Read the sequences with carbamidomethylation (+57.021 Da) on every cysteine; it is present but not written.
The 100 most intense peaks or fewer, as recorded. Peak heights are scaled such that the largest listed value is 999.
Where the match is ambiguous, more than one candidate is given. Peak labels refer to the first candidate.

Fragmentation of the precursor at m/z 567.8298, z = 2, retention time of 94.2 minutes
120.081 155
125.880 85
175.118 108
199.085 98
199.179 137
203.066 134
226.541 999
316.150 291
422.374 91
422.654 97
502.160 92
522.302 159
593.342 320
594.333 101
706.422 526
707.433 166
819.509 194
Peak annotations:
m/z 175.118: y1
m/z 522.302: y4
m/z 593.342: y5
m/z 706.422: y6
m/z 819.509: y7
m/z 203.066: b2
m/z 316.150: b3
m/z 120.081: F immonium
Top hit: SDLLIASLFR 99%
PTMs: none
Explained intensity: 50%
Bonds covered: 6 of 9
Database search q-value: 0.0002
Order taken from the database: S1-D2, S7-F9

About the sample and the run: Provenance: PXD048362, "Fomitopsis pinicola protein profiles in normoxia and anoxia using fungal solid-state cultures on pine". Organism of origin: Fomitopsis pinicola. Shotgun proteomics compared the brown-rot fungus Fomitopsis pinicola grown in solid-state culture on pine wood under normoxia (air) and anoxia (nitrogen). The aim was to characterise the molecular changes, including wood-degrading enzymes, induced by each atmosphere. Protease for the digest: trypsin. The peptides were measured on Orbitrap Exploris 480.